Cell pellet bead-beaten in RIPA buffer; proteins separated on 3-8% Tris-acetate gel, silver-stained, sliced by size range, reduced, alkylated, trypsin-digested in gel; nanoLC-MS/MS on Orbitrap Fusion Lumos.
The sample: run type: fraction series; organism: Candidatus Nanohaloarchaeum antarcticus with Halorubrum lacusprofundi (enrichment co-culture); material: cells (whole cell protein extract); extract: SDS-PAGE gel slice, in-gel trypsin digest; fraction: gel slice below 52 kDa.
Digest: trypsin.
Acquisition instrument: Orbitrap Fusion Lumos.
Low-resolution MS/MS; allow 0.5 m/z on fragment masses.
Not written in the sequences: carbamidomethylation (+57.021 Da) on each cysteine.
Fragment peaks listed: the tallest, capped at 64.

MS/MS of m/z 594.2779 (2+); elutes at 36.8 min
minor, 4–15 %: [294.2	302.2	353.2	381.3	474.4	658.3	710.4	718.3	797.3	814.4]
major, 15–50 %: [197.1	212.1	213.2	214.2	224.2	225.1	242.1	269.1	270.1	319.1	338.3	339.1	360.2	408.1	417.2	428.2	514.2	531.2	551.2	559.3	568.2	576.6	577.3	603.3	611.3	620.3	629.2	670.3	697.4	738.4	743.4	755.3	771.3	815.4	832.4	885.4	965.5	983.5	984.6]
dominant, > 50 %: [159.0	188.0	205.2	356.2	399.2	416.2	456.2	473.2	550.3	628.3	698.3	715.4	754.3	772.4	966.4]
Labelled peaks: 205.2: y1 +W, 319.1: y2 +N, 416.2: y3 +P, 473.2: y4 +G, 620.3: y5 +F, 832.4: y7 +PD, 242.1: b2 +QL, 356.2: b3 +N, 568.2: b5 +PD, 715.4: b6 +F, 772.4: b7 +G, 983.5: b9 +PN, 302.2: y2-NH3, 603.3: y5-NH3, 718.3: y6-NH3, 814.4: y7-H2O, 815.4: y7-NH3, 224.2: b2-H2O, 338.3: b3-H2O, 550.3: b5-H2O, 697.4: b6-H2O, 965.5: b9-H2O, 214.2: a2, 159.0: W immonium, 417.2: y3 M+1, 474.4: y4 M+1, 551.2: b5-H2O M+1, 984.6: b9 M+1
Best candidate: QLNPDFGPNW
Assignment confidence: confident, 99%
Lower-ranked matches: none
Mass error: +0.4 ppm | Intensity explained: 50% | Bond coverage: 7 of 9 | Neutral mass: 1186.541 Da